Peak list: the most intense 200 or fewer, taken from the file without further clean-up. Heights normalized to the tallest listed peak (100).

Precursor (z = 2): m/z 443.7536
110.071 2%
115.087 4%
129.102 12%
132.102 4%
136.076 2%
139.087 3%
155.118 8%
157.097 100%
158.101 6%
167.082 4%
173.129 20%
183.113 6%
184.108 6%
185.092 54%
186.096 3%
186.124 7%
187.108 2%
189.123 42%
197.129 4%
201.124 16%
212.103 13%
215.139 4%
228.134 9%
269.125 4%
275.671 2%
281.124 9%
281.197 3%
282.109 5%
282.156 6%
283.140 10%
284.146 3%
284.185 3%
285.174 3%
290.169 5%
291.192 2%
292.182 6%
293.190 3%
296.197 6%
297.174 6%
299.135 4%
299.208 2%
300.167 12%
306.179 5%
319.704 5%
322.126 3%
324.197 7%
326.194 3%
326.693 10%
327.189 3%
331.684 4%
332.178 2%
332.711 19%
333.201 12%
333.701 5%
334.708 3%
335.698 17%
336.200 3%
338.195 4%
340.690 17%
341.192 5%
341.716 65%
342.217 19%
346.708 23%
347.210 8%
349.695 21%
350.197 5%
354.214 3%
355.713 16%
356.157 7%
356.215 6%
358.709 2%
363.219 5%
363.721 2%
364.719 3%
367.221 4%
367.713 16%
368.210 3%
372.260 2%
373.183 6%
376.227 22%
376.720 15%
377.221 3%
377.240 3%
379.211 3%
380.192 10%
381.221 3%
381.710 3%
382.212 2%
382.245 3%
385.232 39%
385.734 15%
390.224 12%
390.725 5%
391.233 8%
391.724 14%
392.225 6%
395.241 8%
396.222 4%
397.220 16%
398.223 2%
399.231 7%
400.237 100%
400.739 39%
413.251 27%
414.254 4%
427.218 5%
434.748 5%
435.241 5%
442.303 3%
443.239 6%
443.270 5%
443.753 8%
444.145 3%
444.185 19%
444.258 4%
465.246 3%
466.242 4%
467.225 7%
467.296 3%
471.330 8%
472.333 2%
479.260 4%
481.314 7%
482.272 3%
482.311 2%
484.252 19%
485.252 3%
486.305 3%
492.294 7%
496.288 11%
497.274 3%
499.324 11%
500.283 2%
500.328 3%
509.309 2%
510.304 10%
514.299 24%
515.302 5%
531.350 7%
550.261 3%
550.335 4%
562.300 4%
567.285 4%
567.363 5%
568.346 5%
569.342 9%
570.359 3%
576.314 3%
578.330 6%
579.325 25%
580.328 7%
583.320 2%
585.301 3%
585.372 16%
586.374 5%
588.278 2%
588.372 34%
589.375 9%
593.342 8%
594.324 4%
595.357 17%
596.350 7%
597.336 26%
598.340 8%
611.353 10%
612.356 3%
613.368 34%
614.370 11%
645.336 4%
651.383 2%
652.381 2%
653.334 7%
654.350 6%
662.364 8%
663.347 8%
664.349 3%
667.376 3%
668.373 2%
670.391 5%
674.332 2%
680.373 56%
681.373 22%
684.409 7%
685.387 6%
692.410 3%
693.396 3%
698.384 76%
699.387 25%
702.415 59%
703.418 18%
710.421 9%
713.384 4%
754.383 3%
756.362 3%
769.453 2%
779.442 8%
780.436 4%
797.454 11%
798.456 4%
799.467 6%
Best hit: SPNGKLTVA
Conf.: very high, 99%
Chemical formula: C38H67N11O13
Precursor mass error: +0.8 ppm
Intensity explained: 56%
Backbone bonds with an ion: 8 of 8
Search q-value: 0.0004
Source protein: Ankyrin repeat domain-containing protein 17 (ANKRD17, O75179)
Protein's organism: Homo sapiens
Stretches of unproven order: none
Identified fragments: 157.097 a2, 158.101 a2 M+1, 167.082 b2-H2O, 173.129 int TV-CO, 183.113 int TV-H2O, 184.108 int PN-CO, 185.092 b2, 186.096 b2 M+1, 186.124 int GK, 189.123 y2, 197.129 int LT-H2O, 201.124 int TV, 212.103 int PN, 215.139 int LT, 269.125 int PNG, 281.124 b3-H2O, 282.109 b3-NH3, 290.169 y3, 299.135 b3, 299.208 int GKL, 300.167 int NGK, 340.690 b7-H2O 2+, 341.192 b7-H2O 2+ M+1, 349.695 b7 2+, 350.197 b7 2+ M+1, 356.157 b4, 390.224 b8-H2O 2+, 390.725 b8-H2O 2+ M+1, 391.233 y8-H2O 2+, 391.724 y8-NH3 2+, 392.225 y8-NH3 2+ M+1, 397.220 int PNGK, 398.223 int PNGK M+1, 399.231 b8 2+, 400.237 y8 2+, 400.739 y8 2+ M+1, 413.251 int NGKL, 414.254 int NGKL M+1, 434.748 p-H2O 2+, 435.241 p-NH3 2+, 442.303 int KLTV, 443.753 p 2+, 444.258 p 2+ M+1, 466.242 b5-H2O, 467.225 b5-NH3, 484.252 b5, 485.252 b5 M+1, 510.304 int PNGKL, 531.350 y5, 569.342 a6, 570.359 y6-H2O, 579.325 b6-H2O, 580.328 b6-H2O M+1, 588.372 y6, 589.375 y6 M+1, 597.336 b6, 598.340 b6 M+1, 611.353 int PNGKLT, 612.356 int PNGKLT M+1, 670.391 a7, 680.373 b7-H2O, 681.373 b7-H2O M+1, 684.409 y7-H2O, 685.387 y7-NH3, 698.384 b7, 699.387 b7 M+1, 702.415 y7, 703.418 y7 M+1, 769.453 a8, 779.442 b8-H2O, 797.454 b8, 798.456 b8 M+1, 799.467 y8

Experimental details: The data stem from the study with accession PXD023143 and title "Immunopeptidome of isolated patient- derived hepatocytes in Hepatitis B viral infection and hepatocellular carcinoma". The origin of the sample is Homo sapiens. Recorded for this sample: extract: HLA-I bound peptides (immunoprecipitation). No enzymatic digestion preceded the measurement of these peptides. Mass spectrometer Orbitrap Fusion Lumos, fragmentation HCD.